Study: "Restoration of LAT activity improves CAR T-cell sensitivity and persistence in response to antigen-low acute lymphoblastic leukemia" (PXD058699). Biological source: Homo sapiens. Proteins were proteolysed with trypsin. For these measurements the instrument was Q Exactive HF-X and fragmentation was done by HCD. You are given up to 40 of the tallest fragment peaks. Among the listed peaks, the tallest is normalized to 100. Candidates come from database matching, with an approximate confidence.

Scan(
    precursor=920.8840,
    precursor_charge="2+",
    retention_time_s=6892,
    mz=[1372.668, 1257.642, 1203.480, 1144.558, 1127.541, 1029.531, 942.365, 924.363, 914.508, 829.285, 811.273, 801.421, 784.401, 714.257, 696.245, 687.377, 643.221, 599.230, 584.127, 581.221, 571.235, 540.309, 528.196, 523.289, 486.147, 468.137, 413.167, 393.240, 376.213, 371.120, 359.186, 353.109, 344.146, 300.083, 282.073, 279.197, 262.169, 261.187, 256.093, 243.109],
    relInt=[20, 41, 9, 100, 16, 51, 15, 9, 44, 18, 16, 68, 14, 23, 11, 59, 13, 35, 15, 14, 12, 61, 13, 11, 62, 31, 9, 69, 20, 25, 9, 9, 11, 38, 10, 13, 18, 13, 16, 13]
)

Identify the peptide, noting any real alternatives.
DAS[Phospho]DDLDDLNFFNQK[Label:2H(4)] (0.99)

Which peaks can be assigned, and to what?
* 243.11 = internal NQ
* 256.09 = b3-98
* 261.19 = y2-18
* 262.17 = y2-17
* 279.20 = y2
* 344.15 = internal DDL
* 371.12 = b4-98
* 376.21 = y3-17
* 393.24 = y3
* 486.15 = b5-98
* 540.31 = y4
* 584.13 = b5
* 599.23 = b6-98
* 687.38 = y5
* 714.26 = b7-98
* 784.40 = y6-17
* 801.42 = y6
* 829.29 = b8-98
* 914.51 = y7
* 942.37 = b9-98
* 1029.53 = y8
* 1127.54 = y9-17
* 1144.56 = y9
* 1203.48 = b11-98
* 1257.64 = y10
* 1372.67 = y11

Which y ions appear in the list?
y2, y3, y4, y5, y6, y7, y8, y9, y10 and y11.